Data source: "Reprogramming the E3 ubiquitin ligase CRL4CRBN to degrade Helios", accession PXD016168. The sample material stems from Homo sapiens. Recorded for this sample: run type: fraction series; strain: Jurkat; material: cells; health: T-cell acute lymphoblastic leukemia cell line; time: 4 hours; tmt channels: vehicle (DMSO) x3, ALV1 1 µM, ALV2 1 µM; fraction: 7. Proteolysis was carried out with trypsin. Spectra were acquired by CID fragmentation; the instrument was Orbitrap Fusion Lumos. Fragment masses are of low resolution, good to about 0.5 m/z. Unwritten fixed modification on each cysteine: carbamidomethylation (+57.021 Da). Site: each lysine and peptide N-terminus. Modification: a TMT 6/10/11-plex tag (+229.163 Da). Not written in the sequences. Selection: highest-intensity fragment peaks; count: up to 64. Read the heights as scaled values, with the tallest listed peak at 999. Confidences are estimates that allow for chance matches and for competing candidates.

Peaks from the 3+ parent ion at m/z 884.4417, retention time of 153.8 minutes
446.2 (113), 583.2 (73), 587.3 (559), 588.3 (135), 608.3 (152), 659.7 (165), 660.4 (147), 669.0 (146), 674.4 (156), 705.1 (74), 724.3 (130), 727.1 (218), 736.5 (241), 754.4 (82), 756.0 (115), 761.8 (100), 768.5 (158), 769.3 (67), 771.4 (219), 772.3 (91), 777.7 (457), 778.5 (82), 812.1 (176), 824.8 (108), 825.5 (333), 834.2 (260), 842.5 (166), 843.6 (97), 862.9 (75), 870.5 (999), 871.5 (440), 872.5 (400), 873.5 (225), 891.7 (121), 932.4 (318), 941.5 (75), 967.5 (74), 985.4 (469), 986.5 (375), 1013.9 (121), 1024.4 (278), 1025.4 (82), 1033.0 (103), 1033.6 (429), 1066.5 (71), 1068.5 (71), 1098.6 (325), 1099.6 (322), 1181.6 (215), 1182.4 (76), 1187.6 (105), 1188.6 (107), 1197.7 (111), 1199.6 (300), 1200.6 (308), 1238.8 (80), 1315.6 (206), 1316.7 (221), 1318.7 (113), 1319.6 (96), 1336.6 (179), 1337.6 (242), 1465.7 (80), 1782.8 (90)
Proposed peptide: ELDSPVPGYQHTILTYSWCR
Confidence: confident
Competing matches: none
Modified residues: only the fixed ones; Molecular formula: C117[13C]4H180N29[15N]O35S; Monoisotopic mass: 2650.3053 Da; Precursor error: -0.8 ppm; Matched intensity: 55%; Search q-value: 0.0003; Source protein: 1-phosphatidylinositol 3-phosphate 5-kinase (PIKFYVE, Q9Y2I7); Position in protein: 1298-1317; Organism: Homo sapiens; Observed mass: 2650.303 Da; Order not shown by the fragments: E1-D3, P5-V6, P7-Y9, L14-Y16, W18-R20
What each peak is:
y4+ 608.3
y7+ 985.4
y8+ 1098.6
y9+ 1199.6
y10+ 1336.6
y10++ 669.0
y10+++ 446.2
y14++ 891.7
y17++ 1033.0
b3+ 587.3
b4+ 674.4
b6+ 870.5
b9+ 1187.6
b10+ 1315.6
b11++ 727.1
b12++ 777.7
b17++ 1066.5
y9-H2O+ 1181.6
y10-H2O+ 1318.7
b12-H2O++ 768.5
b13-H2O++ 824.8
a6+ 842.5
y11-NH3++ or y11-H2O++ 724.3
y5-NH3+ or b5-NH3+ 754.4
b5+ or y5+ 771.4
b3+ 13C 588.3
b6+ 13C 871.5
y7+ 13C 986.5
y9-H2O+ 13C 1182.4
y10-H2O+ 13C 1319.6